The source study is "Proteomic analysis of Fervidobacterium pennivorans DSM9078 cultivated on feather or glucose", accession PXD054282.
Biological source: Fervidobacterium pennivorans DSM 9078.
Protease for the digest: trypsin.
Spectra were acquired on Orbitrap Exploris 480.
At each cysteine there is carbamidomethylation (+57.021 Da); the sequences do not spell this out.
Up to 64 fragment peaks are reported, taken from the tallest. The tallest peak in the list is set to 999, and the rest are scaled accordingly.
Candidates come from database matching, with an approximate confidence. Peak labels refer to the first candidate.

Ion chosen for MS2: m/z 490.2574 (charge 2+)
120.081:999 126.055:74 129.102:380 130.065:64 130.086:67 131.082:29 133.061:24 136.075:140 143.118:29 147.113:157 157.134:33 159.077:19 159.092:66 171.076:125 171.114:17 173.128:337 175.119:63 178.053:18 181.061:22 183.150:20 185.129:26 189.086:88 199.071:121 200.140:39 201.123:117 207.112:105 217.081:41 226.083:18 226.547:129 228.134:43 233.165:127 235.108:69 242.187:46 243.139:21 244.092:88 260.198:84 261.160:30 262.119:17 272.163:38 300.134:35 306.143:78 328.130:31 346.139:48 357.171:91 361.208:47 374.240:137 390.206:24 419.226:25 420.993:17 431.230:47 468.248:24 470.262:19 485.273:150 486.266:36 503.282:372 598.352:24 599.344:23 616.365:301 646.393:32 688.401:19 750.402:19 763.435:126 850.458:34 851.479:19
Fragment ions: 120.081 (F immonium) | 129.102 (y1-H2O) | 130.086 (y1-NH3) | 147.113 (y1) | 189.086 (a2) | 199.071 (b2-H2O) | 200.140 (int NL-CO) | 207.112 (int SF-CO) | 217.081 (b2) | 226.083 (int EN-H2O) | 228.134 (int NL) | 233.165 (int FI-CO) | 235.108 (int SF) | 242.187 (y2-H2O) | 243.139 (y4-H2O^2) | 244.092 (int EN) | 260.198 (y2) | 261.160 (int FI) | 346.139 (b3-H2O) | 374.240 (y3) | 470.262 (int IENL) | 485.273 (y4-H2O) | 503.282 (y4) | 598.352 (y5-H2O) | 599.344 (y5-NH3) | 616.365 (y5) | 763.435 (y6) | 850.458 (y7)
Best hit: ESFIENLK - 99%
Molecular formula: C44H70N10O15 | Precursor error: -2.0 ppm | Matched intensity: 66% | Bonds covered: 7 of 7 | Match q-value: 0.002 | From protein: Ribonuclease Y (rny, H9UDW2) | Protein positions: 113-120 | Species: Fervidobacterium pennivorans | Measured neutral mass: 978.500 Da